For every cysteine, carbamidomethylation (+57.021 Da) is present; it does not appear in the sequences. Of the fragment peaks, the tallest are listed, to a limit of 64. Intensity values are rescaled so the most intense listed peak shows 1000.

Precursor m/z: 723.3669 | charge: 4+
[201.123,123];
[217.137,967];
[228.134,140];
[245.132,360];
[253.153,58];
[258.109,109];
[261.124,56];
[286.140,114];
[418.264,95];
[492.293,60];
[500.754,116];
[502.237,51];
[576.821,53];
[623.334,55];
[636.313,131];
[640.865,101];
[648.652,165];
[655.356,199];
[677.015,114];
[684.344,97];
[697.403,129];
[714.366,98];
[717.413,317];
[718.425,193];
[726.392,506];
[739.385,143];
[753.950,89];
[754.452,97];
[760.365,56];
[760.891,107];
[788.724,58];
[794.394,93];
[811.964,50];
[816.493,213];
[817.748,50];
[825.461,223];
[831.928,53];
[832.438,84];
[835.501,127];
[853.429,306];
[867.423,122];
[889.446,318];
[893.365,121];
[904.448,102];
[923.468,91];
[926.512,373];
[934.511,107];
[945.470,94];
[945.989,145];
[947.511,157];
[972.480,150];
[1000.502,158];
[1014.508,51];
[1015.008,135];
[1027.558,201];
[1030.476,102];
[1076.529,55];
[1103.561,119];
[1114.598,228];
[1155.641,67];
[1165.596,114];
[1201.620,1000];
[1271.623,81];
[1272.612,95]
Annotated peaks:
y4-NH3++ 201.123
y4+ 418.264
b9++ 500.754
b17+++ 648.652
y24++++ 684.344
y7+ 717.413
b7+ 739.385
y8+ 816.493
y15++ 831.928
b8+ 853.429
y16++ 889.446
y17++ 945.989
y9+ 947.511
b17++ 972.480
b9+ 1000.502
y19++ 1076.529
y11+ 1155.641
Candidate: GVFHGIQNFLDSEKYAHMVGLETGLK, probability 90%
Chemical formula: C131H200N34O38S
Error: -3.4 ppm
Backbone bonds with an ion: 11 of 25
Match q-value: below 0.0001
From protein: Glutamate dehydrogenase (NEMVEDRAFT_v1g243194, A7S6F3)
Taxon: Nematostella vectensis
Measured neutral mass: 2889.438 Da
Order taken from the database: G1-V2, F3-Q7, S12-Y15, A16-H17, G20-E22, T23-K26

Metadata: Derived from Nematostella vectensis. Digestion protease: trypsin. Mass spectrometer: Q Exactive. Fragmentation method: HCD.